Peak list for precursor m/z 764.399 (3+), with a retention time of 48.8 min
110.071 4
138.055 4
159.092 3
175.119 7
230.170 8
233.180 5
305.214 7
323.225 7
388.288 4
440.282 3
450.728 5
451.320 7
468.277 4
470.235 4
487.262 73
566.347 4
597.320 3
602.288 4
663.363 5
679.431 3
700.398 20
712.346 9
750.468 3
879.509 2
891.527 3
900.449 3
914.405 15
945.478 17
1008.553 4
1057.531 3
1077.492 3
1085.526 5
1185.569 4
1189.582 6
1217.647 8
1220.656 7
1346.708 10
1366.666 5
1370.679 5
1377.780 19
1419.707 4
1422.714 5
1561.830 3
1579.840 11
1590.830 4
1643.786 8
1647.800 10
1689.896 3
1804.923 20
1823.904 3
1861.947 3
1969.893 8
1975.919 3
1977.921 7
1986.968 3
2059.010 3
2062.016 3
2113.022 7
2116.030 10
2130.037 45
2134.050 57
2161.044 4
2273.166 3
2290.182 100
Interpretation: [TMTpro]-YEDSDK[TMTpro]PFVDGPASR [confident, 99%]
Modifications: a TMTpro tag on the N-terminus and a TMTpro tag on K6; Elemental formula: C89[13C]14H157N21[15N]4O33; Monoisotopic mass: 2290.1727 Da; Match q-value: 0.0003; Organism: Rattus norvegicus
Peak identities:
ion	m/z
y(1)	175.119
y(5)	487.262
y(6)	602.288
y(9)	945.478
y(10)	1377.780
y(12)	1579.840
y(14)	1823.904
b(1)	468.277
b(2)	597.320
b(3)	712.346
b(5)	914.405
b(6)	1346.708
b(8)	1590.830
b(9)	1689.896
b(10)	1804.923
b(11)	1861.947
y(5)-NH3	470.235
y(12)-H2O	1561.830
a(1)	440.282
cleaved tag	305.214

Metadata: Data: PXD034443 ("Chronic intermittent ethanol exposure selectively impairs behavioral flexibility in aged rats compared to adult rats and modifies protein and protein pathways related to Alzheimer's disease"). Organism: Rattus norvegicus. Sample conditions: material: hippocampus; time: aged (70 weeks old at start); tmt mix: ethanol gavage and water gavage rats; fraction: 18. Proteins were subjected to digestion with trypsin. Instrument: Q Exactive HF.